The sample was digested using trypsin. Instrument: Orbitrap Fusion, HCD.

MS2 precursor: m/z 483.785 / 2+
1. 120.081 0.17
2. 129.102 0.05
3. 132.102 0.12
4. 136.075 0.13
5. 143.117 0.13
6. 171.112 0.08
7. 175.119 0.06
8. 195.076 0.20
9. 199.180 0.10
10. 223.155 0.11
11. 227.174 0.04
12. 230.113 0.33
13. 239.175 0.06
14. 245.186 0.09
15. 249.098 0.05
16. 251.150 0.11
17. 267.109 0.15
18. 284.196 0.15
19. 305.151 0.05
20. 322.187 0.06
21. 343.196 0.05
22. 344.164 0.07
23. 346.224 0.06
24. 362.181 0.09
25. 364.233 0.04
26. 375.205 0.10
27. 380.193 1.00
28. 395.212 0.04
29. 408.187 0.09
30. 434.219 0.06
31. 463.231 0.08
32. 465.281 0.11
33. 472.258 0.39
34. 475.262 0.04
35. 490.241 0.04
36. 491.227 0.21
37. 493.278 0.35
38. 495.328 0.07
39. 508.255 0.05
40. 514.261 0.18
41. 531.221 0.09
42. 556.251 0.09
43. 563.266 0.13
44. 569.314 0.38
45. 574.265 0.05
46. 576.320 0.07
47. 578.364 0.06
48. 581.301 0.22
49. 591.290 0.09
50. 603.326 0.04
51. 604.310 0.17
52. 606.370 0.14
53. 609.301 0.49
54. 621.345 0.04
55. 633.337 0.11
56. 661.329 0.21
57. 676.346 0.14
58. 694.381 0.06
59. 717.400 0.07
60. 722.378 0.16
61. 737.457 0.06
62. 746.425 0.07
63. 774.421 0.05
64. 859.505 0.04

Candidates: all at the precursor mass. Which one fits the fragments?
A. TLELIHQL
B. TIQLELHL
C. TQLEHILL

TQLEHILL, listed as C. Matches among the b and y ions: 1 for A, 2 for B and 9 for C.

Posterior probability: 0.98
Fragment ions: 132.10 = y1 | 227.17 = y2-H2O | 230.11 = b2 | 245.19 = y2 | 305.15 = b5 2+ | 343.20 = b3 | 495.33 = y4 | 581.30 = a5 | 591.29 = b5-H2O | 606.37 = y5-H2O | 609.30 = b5 | 722.38 = b6 | 737.46 = y6